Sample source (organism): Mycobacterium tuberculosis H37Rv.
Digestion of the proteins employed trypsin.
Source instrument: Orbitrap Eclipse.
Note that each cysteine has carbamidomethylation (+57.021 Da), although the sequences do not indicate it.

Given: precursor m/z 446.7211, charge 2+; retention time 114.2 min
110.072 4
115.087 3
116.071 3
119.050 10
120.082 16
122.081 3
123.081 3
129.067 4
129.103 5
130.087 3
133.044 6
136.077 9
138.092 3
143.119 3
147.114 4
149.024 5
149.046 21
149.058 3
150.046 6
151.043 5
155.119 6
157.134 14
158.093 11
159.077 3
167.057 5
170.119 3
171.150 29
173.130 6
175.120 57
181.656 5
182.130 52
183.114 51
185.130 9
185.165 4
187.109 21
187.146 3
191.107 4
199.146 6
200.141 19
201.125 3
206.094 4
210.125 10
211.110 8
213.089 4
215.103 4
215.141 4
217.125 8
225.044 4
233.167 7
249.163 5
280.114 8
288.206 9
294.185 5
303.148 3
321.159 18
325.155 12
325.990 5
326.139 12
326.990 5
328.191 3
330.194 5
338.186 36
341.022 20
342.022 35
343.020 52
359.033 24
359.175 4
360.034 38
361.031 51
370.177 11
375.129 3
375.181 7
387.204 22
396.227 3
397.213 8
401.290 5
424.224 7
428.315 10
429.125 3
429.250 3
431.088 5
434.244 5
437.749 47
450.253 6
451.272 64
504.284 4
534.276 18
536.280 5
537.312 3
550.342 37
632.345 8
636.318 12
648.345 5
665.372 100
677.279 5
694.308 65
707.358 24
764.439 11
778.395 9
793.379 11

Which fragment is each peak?
120.082 (imm. F); 133.044 (imm. C(cam)); 158.093 (y1-NH3); 171.150 (a2); 175.120 (y1); 199.146 (b2); 359.175 (b3); 370.177 (y3-NH3); 387.204 (y3); 534.276 (y4); 677.279 (y5-NH3); 694.308 (y5); 793.379 (y6)

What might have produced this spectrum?
  VVCFPDR | 99%
Probable co-eluting peptide: QVDVIYR/2 at m/z 446.75, with 338.186 (y2); 451.272 (y3); 550.342 (y4); 665.372 (y5); 764.439 (y6)